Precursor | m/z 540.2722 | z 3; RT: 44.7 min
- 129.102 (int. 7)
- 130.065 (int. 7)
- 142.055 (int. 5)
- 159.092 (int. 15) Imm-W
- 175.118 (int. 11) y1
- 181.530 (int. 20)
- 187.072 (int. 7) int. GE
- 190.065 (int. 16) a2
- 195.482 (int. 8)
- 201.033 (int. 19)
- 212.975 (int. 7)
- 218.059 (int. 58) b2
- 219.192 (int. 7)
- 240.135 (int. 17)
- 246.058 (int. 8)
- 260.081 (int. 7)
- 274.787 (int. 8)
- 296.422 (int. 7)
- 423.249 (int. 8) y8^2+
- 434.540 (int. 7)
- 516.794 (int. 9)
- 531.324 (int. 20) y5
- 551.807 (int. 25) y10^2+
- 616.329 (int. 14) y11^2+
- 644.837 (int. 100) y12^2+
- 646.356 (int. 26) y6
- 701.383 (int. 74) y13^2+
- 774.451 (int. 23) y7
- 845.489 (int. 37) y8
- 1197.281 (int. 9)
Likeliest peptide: GC(+57.02)IGEAWAKDSGLVR
Chance of being right: 99%
Mods: carbamidomethylation on C2; Chemical formula: C69H111N21O22S; Theoretical neutral mass: 1617.7933 Da; Precursor error: +0.9 ppm; Bonds covered: 9 of 14; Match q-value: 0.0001; Protein match: E3 ubiquitin-protein ligase TRIM8 (TRIM8, Q9BZR9); Species: Homo sapiens; Stretches of unproven order: G1-C2, A6-W7, S11-V14

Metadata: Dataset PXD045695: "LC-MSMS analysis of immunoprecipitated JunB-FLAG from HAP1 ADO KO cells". Derived from Homo sapiens. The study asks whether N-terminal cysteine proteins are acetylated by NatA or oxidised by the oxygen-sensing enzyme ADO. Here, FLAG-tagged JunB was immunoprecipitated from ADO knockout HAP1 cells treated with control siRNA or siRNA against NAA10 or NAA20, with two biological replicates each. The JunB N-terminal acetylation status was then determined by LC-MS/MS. Experimental condition: strain: HAP1; material: cells; genotype: ADO knockout, transfected with JUNB-FLAG plasmid; health: chronic myelogenous leukemia derived cell line; treatment: non-targeting control siRNA; dose: 25 nM siRNA; medium: IMDM; extract: JUNB-FLAG immunoprecipitation (Flag-Trap), Arg-C digest. The fragmentation method was HCD, and the measurements were made on Orbitrap Eclipse.